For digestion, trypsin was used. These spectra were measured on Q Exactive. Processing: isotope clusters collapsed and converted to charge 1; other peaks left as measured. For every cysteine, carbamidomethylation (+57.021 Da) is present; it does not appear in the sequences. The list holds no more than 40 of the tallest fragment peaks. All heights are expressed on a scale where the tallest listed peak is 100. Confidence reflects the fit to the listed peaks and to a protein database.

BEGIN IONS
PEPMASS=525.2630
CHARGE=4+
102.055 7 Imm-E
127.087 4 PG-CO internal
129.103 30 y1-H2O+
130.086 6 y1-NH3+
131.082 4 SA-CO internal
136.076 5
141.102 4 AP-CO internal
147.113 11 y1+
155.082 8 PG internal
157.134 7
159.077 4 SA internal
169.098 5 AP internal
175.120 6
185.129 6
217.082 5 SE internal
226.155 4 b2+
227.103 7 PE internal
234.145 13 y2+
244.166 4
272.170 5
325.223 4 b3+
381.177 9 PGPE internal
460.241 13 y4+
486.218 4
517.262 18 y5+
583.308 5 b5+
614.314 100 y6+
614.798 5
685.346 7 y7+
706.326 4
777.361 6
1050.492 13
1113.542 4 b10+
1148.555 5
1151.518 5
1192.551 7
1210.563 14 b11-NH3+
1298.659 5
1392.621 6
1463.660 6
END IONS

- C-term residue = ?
  That is lysine (K).

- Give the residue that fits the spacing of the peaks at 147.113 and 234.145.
  The step is 87.032; serine (S) has residue mass 87.032 and matches it.

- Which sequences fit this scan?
  KPVEEKSEEGNVSAPGPESK
Reliability: 0.99

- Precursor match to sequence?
  +0.1 ppm, based on a calculated m/z of 525.2629.

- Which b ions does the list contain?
  b2, b3, b5 and b10.

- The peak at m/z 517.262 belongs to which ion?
  The identity of the m/z 517.262 peak is y5+: the last 5 residues (GPESK), charge 1+.